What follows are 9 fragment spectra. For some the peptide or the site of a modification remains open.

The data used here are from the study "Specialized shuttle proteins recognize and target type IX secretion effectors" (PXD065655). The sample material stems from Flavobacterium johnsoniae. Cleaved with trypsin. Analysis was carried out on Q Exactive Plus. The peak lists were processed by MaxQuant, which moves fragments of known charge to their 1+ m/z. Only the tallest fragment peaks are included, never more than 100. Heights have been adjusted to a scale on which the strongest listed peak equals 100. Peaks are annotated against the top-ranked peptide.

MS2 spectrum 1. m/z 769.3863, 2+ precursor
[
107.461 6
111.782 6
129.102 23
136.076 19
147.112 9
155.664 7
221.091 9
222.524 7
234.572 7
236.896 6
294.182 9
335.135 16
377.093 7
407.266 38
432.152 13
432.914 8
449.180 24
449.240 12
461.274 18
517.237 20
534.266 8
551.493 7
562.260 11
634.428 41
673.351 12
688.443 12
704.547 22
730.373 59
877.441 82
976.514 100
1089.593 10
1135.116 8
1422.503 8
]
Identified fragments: y1 +K (147.112) | y3 +KE[+57.0215] (461.274) | y5 +PD (673.351) | y6 +G (730.373) | y7 +F (877.441) | y8 +V (976.514) | y9 +I (1089.593) | b2 +YG (221.091) | b3 +N (335.135) | b4 +N (449.180) | b5 +I (562.260) | y1-H2O (129.102) | b4-NH3 (432.152) | a5 (534.266) | imm Y (136.076)
Assignment: YGNNIVFGPDKE[+57.0215]K (weak) or YGNNIVFGPDK[+57.0215]EK (very weak)
Observed mass: 1536.758 Da

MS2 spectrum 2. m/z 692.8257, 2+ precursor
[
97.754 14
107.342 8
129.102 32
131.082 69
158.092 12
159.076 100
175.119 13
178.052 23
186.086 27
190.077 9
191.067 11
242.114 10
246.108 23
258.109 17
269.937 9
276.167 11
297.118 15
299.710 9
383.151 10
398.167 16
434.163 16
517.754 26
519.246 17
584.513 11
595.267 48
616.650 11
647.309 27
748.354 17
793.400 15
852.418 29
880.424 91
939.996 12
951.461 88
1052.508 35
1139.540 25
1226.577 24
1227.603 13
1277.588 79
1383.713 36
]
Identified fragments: y7 (793.400) | y8 +S (880.424) | y9 +A (951.461) | y10 +T (1052.508) | y11 +S (1139.540) | y12 +S (1226.577) | b2 +SA (159.076) | b3 +S (246.108) | y1-H2O (129.102) | y10-H2O++ (517.754) | a2 (131.082)
Assignment: SASSTASTDTTLS[+27.9949]K (very weak) or SASSTAST[+27.9949]DTTLSK (very weak) or SASSTASTDT[+27.9949]TLSK (very weak) or SASSTASTDTT[+27.9949]LSK (very weak)
Observed mass: 1383.637 Da

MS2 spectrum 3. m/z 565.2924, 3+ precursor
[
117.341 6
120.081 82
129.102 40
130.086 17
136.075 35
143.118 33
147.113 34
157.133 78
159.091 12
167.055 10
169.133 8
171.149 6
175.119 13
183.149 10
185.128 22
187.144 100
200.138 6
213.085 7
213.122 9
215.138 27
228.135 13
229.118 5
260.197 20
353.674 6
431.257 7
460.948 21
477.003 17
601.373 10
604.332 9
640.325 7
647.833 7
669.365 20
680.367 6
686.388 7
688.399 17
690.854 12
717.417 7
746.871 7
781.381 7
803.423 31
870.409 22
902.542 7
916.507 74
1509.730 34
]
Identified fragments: y1 +K (147.113) | y2 +L (260.197) | y5 +NET (604.332) | y6 +I (717.417) | y7 +K[+57.0215] (902.542) | y10++ +DFD (640.325) | y11++ +T (690.854) | y12 +E (1509.730) | b2 +AI (185.128) | y1-H2O (129.102) | y1-NH3 (130.086) | y12-NH3++ (746.871) | a2 (157.133) | imm F (120.081)
Assignment: AIETDFDK[+57.0215]INETLK (very weak) or AIETD[+57.0215]FDKINETLK (very weak) or AIETDFD[+57.0215]KINETLK (very weak)
Observed mass: 1692.855 Da

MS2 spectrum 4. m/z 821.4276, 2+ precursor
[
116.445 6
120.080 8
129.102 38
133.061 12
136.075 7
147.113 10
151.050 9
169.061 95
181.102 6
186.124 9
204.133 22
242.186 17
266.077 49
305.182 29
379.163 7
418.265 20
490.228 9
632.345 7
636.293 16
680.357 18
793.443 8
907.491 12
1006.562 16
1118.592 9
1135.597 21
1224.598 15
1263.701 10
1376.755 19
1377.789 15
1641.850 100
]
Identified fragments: y1 +K (147.113) | y2 +G (204.133) | y3 +T (305.182) | y4 +I (418.265) | y6 +FD (680.357) | y7 +I (793.443) | y8 +N (907.491) | y9 +V (1006.562) | y10 +E (1135.597) | y11 +K (1263.701) | y11++ (632.345) | y12 +I (1376.755) | b2 +E[+21.9819]N (266.077) | b3 +I (379.163) | b5 +KE (636.293) | b10 (1224.598) | y1-H2O (129.102) | y2-H2O (186.124) | y10-NH3 (1118.592) | b4-NH3 (490.228) | prec (1641.850) | int IK (242.186) | imm F (120.080)
Assignment: ENIKEVNIFDITGK with a sodium ion in place of a proton (+21.982 Da) (unlocalised) (strong)
Species: Flavobacterium johnsoniae
Observed mass: 1640.841 Da

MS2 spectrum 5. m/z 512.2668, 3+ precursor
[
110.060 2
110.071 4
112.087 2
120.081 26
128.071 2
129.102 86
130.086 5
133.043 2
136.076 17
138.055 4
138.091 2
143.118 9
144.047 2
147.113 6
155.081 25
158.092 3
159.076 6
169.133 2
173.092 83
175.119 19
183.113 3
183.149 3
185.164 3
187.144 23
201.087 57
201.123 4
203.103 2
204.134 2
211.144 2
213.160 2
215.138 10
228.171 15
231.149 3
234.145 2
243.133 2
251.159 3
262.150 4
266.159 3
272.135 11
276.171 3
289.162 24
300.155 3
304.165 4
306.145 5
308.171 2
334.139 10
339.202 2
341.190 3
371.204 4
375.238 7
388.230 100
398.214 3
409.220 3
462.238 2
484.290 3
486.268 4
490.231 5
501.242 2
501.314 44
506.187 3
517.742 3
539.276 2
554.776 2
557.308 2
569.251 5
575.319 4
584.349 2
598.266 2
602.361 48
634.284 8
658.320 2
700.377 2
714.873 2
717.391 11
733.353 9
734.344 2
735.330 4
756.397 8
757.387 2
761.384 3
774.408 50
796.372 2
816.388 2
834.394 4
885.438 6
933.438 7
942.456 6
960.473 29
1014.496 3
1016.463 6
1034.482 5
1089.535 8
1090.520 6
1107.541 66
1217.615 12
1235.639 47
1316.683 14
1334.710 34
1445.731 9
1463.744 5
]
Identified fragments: y1 +R (175.119) | y2 +N (289.162) | y3 +V (388.230) | y4 +L (501.314) | y4++ (251.159) | y5 +T (602.361) | y6 +D (717.391) | y7 +G (774.408) | y8 +E[+57.0215] (960.473) | y9 +F (1107.541) | y10 +K (1235.639) | y11 +V (1334.710) | y12 +E (1463.744) | b2 +AE (201.087) | b3 +V (300.155) | b5 +KF (575.319) | b6 +E[+57.0215] (761.384) | b8 +GD (933.438) | b9 +T (1034.482) | b9++ (517.742) | y1-NH3 (158.092) | y2-NH3 (272.135) | y3-NH3 (371.204) | y4-NH3 (484.290) | y5-H2O (584.349) | y7-H2O (756.397) | y7-NH3 (757.387) | y8-H2O (942.456) | y9-H2O (1089.535) | y9-NH3 (1090.520) | y10-H2O (1217.615) | y11-H2O (1316.683) | y12-H2O (1445.731) | b5-H2O (557.308) | b9-H2O (1016.463) | a2 (173.092) | int LV-CO (185.164) | int TL-CO (187.144) | int LV (213.160) | int TL (215.138) | int VK (228.171) | int KF (276.171) | int FE[+57.0215]-CO (306.145) | int FE[+57.0215] (334.139) | int VKF (375.238) | int KFE[+57.0215] (462.238) | int FE[+57.0215]GD (506.187) | imm R-NH3 (112.087) | imm F (120.081)
Assignment: AEVKFE[+57.0215]GDTLVNR (strong)
Elemental formula: C66H107N19O23
Mass error: -0.1 ppm
Cleavages seen: 12 of 12
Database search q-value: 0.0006
Species: Aequorea victoria
Observed mass: 1533.779 Da
Residues whose order the peaks leave open: none

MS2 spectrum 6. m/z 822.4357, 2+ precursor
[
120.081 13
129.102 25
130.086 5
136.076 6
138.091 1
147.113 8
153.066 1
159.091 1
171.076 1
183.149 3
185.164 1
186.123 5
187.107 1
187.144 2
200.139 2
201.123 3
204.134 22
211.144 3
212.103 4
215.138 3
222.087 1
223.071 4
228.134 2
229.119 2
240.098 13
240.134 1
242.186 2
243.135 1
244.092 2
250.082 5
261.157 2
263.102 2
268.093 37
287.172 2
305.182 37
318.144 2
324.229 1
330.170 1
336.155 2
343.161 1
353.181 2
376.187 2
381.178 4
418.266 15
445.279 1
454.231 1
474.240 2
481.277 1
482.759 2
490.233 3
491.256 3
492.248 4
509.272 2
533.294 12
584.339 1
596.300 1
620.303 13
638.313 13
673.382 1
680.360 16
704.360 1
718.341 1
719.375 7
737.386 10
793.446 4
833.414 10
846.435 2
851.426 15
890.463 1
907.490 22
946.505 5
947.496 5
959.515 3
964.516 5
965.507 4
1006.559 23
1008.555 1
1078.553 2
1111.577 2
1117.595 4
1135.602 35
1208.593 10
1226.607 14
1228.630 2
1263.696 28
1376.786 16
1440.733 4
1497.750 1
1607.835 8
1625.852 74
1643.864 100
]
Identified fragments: -
Assignment: unidentified
Observed mass: 1642.857 Da

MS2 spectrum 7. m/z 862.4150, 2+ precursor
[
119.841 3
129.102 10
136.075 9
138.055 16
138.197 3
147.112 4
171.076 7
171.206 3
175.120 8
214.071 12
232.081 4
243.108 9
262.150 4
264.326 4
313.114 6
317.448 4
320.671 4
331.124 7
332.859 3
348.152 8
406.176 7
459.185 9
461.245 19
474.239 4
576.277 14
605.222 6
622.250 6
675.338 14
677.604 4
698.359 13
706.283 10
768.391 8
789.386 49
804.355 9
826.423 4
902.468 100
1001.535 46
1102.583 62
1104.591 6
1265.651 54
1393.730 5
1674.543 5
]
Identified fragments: y1 +R (175.120) | y2 +S (262.150) | y4 +QA (461.245) | y5 +D (576.277) | y6 +V (675.338) | y7 +N (789.386) | y8 +L (902.468) | y9 +V (1001.535) | y10 +T (1102.583) | y11 +Y (1265.651) | y12 +Q (1393.730) | b3 +N[+0.9840]TN (331.124) | b4 +Q (459.185) | b5 +Y (622.250) | b3-H2O (313.114) | b5-NH3 (605.222) | b7-H2O (804.355) | int NQ (243.108) | imm Y (136.075)
Assignment: N[+0.9840]TNQYTVLNVDQASR (moderate) or NTN[+0.9840]QYTVLNVDQASR (very weak)
Observed mass: 1722.815 Da

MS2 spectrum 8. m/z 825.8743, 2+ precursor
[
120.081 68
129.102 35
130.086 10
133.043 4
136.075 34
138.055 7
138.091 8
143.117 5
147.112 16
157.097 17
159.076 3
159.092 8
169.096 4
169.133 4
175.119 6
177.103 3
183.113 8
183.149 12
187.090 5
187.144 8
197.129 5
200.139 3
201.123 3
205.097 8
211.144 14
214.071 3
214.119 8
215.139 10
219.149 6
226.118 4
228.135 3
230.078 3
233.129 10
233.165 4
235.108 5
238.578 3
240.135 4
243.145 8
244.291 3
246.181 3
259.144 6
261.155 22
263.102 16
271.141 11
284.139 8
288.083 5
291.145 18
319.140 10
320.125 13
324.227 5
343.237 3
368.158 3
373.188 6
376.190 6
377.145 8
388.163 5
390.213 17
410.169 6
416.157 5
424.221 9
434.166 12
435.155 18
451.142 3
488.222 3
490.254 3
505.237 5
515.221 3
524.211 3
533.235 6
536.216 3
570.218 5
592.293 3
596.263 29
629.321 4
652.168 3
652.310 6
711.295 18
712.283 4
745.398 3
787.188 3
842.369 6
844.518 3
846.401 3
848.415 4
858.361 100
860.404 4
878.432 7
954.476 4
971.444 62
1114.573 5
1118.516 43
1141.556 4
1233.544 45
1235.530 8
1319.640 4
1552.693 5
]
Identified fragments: y1 +K (147.112) | y2 +N (261.155) | y3 +Y (424.221) | y4 +D[+57.0215] (596.263) | y5 +D (711.295) | y6 +F (858.361) | y7 +I (971.444) | y8 +F (1118.516) | y9 +D (1233.544) | b2 +VG (157.097) | b3 +G (214.119) | b4 +G (271.141) | b6 +FD (533.235) | y1-NH3 (130.086) | y2-H2O (243.145) | b6-H2O (515.221) | a2 (129.102) | a6 (505.237) | int GF-CO (177.103) | int GF (205.097) | int FD-CO (235.108) | int FD (263.102) | int DD[+57.0215] (288.083) | int GGGF (319.140) | int GFD (320.125) | int GGFD (377.145) | int FDF (410.169) | int DD[+57.0215]Y (451.142) | imm F (120.081) | imm Y (136.075)
Assignment: VGGGFDFIFDD[+57.0215]YNK (moderate)
Observed mass: 1649.734 Da

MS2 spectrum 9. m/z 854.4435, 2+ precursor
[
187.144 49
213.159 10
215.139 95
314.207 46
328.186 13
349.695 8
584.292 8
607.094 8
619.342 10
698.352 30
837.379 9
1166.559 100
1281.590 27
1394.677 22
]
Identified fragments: y6 (619.342) | y11 (1166.559) | y12 +D (1281.590) | y13 +L (1394.677) | b2 +TL (215.139) | b3 +V (314.207) | a2 (187.144) | int LV (213.159) | int VLD (328.186)
Assignment: TLVLDPTN[+0.9840]AYASQSVK (moderate)
Observed mass: 1706.872 Da